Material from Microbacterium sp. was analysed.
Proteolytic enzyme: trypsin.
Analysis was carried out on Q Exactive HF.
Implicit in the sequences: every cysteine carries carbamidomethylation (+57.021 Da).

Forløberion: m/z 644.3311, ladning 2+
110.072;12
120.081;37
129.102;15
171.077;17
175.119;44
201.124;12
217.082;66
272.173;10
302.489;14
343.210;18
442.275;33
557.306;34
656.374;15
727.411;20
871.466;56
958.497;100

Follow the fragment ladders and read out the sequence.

The 2+ precursor at m/z 644.3311 corresponds to a neutral mass of 1286.648 Da.

y ions, from the C-terminus, starting at water plus a proton (19.018):
y1 175.119: +156.101 = R
y2 272.173: +97.054 = P
y3 343.210: +71.037 = A
y4 442.275: +99.065 = V
y5 557.306: +115.031 = D
y6 656.374: +99.068 = V
y7 727.411: +71.037 = A
y9 871.466: +144.055 = tentatively G + S, order unknown
y10 958.497: +87.031 = S
Spacing between the final y ion and MH+: 329.16 = a gap (residues unknown)

Putting the steps together: {329.16}S{144.055}AVDVAPR. This is not a full sequence.

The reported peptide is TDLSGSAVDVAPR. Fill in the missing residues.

The gap of 329.16 is TDL, calculated 329.159.
The gap of 144.055 is GS, calculated 144.053.
The whole peptide comes to 1286.647 Da, against 1286.648 measured.

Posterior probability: 99%
Peak labels: {"y1": 175.119, "internal LS": 201.124, "b2": 217.082, "y2": 272.173, "y3": 343.210, "y4": 442.275, "y5": 557.306, "y6": 656.374, "y7": 727.411, "y9": 871.466, "y10": 958.497}